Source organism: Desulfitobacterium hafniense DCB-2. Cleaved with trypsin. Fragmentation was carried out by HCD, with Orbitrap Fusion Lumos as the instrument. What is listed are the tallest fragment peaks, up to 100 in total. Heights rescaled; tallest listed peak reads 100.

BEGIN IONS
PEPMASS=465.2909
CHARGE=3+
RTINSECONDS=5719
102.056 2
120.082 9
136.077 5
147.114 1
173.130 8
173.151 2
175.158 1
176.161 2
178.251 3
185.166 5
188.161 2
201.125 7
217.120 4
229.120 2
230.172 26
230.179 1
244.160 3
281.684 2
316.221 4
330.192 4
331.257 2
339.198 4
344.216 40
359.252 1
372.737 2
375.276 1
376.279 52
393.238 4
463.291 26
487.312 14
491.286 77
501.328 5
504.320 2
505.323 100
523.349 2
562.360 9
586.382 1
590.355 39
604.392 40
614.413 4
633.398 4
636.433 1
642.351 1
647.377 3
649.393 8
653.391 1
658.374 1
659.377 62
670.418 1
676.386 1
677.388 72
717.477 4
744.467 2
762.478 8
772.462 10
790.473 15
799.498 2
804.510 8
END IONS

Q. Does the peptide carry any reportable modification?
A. Yes, specifically a TMT 6/10/11-plex tag on the N-terminus and a TMT 6/10/11-plex tag on K8.

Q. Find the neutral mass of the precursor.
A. Applying (m/z − 1.00728) × 3 yields 1392.851 Da.

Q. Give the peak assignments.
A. 376.279 [y1]; 505.323 [y2]; 604.392 [y3]; 717.477 [y4]; 804.510 [y5]; 344.216 [b1]; 491.286 [b2]; 590.355 [b3]; 677.388 [b4]; 790.473 [b5]; 359.252 [y1-17]; 487.312 [y2-18]; 244.160 [y2-18^2+]; 586.382 [y3-18]; 659.377 [b4-18]; 772.462 [b5-18]; 316.221 [a1]; 463.291 [a2]; 562.360 [a3]; 649.393 [a4]; 762.478 [a5]; 173.130 [int SL-28]; 201.125 [int SL]; 229.120 [int VE]; 102.056 [imm(E)]; 120.082 [imm(F)]; 230.172 [cleaved tag]

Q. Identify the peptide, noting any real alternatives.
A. (+229.16)-NFVSLVEK(+229.16)
How sure: 99%
Could also be: none close

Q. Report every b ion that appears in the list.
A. b1, b2, b3, b4 and b5.